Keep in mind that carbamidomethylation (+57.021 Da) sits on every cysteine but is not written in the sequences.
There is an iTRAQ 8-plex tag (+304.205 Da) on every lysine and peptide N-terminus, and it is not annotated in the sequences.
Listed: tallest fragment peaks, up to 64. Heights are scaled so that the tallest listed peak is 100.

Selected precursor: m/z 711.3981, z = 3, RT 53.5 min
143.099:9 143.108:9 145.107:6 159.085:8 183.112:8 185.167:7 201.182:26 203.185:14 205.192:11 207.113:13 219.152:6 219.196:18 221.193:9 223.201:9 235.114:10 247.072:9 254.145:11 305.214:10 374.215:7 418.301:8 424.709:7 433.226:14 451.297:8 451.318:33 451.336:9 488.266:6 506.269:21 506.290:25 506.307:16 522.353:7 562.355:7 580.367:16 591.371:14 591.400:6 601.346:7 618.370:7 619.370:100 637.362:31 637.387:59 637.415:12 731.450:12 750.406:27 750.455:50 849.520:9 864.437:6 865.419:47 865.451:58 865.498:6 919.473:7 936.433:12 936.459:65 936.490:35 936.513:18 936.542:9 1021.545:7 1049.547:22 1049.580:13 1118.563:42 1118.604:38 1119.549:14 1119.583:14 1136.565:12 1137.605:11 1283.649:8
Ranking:
* SNLMDAISFVLGEK - 0.99
Modifications: only the fixed ones | Chemical formula: C81[13C]14H158N22[15N]2O28S | Mass error: -3.9 ppm | Backbone bonds with an ion: 11 of 13 | Protein match: Structural maintenance of chromosomes protein (SMC1A, A0ABI7W7H7) | Residues whose order the peaks leave open: S1-N2, S8-F9
Annotated peaks:
mz,ion
619.370,b3
637.387,y3
865.451,b5
750.455,y4
1118.563,b8-H2O
936.490,b6
451.318,y1
750.406,b4
506.290,b2
1049.547,b7
580.367,y2
1119.549,b8-NH3
591.371,a3
305.214,tag ion
849.520,y5
247.072,internal-MD
1283.649,b9
562.355,y2-H2O

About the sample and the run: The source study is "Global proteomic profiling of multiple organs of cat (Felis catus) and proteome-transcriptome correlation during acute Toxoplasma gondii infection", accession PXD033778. Biological source: Felis catus. Peptides were produced with trypsin as the protease. Instrument: TripleTOF 5600.